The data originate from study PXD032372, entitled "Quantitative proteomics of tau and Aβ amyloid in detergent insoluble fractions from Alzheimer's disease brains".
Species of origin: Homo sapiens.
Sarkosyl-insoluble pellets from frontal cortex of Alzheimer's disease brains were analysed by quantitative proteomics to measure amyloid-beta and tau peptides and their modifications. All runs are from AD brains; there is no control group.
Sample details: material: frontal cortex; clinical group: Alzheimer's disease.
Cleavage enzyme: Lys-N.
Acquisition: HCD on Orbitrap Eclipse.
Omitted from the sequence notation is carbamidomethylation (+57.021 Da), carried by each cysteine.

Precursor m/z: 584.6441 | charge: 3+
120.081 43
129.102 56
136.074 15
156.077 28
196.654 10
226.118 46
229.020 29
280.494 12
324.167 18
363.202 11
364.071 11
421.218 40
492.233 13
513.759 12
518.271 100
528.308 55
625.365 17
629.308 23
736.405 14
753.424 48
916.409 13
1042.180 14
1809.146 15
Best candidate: KAQSLPQPQQQPPPAH
Estimated confidence: very likely
Mods: none; Formula: C77H122N24O23; Calculated mass: 1750.9115 Da; Mass error: -0.6 ppm; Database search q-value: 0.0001; Measured neutral mass: 1750.910 Da
Matched peaks: 518.271 y5+; 528.308 b5+; 753.424 b7+; 226.118 int(PQ); 421.218 y4+; 156.077 y1+; 629.308 y6-NH3+; 324.167 y3+; 625.365 b6+; 363.202 int(PPPA)